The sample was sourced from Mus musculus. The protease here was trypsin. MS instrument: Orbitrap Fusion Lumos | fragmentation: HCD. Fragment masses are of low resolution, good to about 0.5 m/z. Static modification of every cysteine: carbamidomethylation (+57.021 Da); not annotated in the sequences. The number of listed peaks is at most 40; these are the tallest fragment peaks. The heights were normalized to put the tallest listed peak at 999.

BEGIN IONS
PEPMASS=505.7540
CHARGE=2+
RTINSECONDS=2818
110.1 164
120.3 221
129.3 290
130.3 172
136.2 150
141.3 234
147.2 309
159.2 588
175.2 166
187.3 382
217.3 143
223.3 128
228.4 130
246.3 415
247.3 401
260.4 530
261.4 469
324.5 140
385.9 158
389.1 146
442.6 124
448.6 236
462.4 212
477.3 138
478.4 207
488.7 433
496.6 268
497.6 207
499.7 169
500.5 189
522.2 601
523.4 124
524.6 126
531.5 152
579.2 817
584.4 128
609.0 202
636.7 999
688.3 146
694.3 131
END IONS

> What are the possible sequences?
SVTSLMMNK - almost certain

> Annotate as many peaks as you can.
y1 at 147.2; y4 at 523.4; y5 at 636.7; y8²⁺ at 462.4; b2 at 187.3; b5 at 488.7; y1-H2O at 129.3; a2 at 159.2; a3 at 260.4